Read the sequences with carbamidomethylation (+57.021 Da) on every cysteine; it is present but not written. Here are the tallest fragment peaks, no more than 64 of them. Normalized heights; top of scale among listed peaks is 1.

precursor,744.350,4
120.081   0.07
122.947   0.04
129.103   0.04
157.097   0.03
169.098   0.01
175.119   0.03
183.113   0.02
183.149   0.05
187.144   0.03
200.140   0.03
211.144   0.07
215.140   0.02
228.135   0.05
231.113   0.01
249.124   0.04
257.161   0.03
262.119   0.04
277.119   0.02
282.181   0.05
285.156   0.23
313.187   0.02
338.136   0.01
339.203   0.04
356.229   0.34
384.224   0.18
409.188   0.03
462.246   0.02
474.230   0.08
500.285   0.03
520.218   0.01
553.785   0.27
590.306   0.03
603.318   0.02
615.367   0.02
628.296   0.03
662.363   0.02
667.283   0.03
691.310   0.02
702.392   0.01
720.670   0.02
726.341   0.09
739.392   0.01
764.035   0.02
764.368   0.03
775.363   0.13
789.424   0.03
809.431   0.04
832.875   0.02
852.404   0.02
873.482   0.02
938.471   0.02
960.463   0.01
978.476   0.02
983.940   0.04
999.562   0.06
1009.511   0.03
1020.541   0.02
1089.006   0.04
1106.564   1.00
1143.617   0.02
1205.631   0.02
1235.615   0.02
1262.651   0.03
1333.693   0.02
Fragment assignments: 175.119 y1, 474.230 y4, 691.310 y11(2+), 775.363 y13(2+), 832.875 y14(2+), 983.940 y17(2+), 1089.006 y19(2+), 726.341 y19(3+), 764.035 y20(3+), 277.119 b2, 520.218 b4-H2O, 667.283 b5-H2O, 249.124 a2, 120.081 F immonium, 764.368 y20(3+) 13C
Best hit: EFFNFLPLSSQDPAPIRECHDPSDR
ID confidence: 0.90
Other contenders: none
Explained intensity: 17% | Protein: Propionyl-CoA carboxylase beta chain, mitochondrial (Pccb, Q99MN9) | Protein positions: 275-299 | Precursor neutral mass: 2973.371 Da

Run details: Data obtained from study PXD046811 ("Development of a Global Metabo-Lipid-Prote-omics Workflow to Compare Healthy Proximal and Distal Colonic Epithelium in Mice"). Sample species: Mus musculus. Recorded for this sample: genotype: wild type; health: healthy. Digestion protease: trypsin. Fragmentation was carried out by HCD, with Q Exactive HF-X as the instrument.